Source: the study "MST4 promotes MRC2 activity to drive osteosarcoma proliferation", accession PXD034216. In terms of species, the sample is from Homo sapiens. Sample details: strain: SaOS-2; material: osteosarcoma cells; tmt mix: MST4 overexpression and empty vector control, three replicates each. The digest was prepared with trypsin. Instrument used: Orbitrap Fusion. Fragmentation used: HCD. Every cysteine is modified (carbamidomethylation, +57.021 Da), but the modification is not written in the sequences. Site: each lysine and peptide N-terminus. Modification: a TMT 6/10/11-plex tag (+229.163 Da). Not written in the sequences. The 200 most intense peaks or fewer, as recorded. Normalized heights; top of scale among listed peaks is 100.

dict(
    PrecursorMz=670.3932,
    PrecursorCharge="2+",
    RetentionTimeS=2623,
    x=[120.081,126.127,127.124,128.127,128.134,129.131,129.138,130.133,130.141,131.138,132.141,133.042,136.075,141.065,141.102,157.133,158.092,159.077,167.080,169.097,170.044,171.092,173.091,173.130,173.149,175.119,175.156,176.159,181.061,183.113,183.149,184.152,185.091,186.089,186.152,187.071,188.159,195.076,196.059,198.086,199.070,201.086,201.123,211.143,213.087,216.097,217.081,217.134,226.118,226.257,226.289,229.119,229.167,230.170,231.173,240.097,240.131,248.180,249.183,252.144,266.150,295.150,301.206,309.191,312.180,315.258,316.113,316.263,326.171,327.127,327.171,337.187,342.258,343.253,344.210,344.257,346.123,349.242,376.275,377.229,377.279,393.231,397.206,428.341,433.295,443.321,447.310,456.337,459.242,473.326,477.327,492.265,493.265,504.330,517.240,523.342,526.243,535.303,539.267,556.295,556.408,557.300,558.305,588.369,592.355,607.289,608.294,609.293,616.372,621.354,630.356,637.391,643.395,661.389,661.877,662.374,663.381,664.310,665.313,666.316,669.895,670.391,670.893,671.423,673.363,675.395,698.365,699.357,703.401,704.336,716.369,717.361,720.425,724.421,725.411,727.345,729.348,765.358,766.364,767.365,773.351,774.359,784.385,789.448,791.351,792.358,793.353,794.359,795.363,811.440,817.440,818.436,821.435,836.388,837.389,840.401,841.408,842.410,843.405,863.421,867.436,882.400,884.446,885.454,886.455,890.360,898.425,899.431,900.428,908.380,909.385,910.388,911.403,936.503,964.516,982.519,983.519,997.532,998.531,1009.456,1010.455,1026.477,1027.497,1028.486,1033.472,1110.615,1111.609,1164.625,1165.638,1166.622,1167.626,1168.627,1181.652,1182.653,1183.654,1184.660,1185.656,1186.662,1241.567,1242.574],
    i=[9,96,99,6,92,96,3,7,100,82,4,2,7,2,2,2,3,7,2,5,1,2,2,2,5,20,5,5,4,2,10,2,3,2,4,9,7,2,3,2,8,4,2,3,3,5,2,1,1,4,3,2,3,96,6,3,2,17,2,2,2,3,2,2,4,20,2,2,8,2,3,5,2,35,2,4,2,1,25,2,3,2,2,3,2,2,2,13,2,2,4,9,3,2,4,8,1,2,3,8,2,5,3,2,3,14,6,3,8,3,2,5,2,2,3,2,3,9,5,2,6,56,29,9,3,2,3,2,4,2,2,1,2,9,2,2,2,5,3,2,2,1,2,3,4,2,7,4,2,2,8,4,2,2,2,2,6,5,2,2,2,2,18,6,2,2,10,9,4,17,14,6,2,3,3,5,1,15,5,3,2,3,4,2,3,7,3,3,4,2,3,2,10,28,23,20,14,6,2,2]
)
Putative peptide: LICSNFK
Reliability: 99%
Next best: none in contention
Theoretical neutral mass: 1338.7735 Da
Explained intensity: 60%
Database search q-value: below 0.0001
Taxon: Homo sapiens
Ion assignments: 120.081 [immonium F]; 126.127 [reporter]; 127.124 [reporter]; 128.127 [reporter]; 128.134 [reporter]; 129.131 [reporter]; 129.138 [reporter]; 130.133 [reporter]; 130.141 [reporter]; 131.138 [reporter]; 132.141 [reporter M+1]; 133.042 [immonium C(cam)]; 230.170 [cleaved tag]; 231.173 [cleaved tag M+1]; 315.258 [a1]; 316.263 [a1 M+1]; 343.253 [b1]; 344.257 [b1 M+1]; 376.275 [y1]; 377.279 [y1 M+1]; 428.341 [a2]; 456.337 [b2]; 523.342 [y2]; 588.369 [a3]; 616.372 [b3]; 637.391 [y3]; 661.389 [p-H2O++]; 661.877 [p-NH3++]; 662.374 [p-NH3++ M+1]; 670.391 [p++]; 670.893 [p++ M+1]; 703.401 [b4]; 724.421 [y4]; 789.448 [a5]; 817.440 [b5]; 884.446 [y5]; 885.454 [y5 M+1]; 886.455 [y5 M+2]; 964.516 [b6]; 997.532 [y6]; 998.531 [y6 M+1]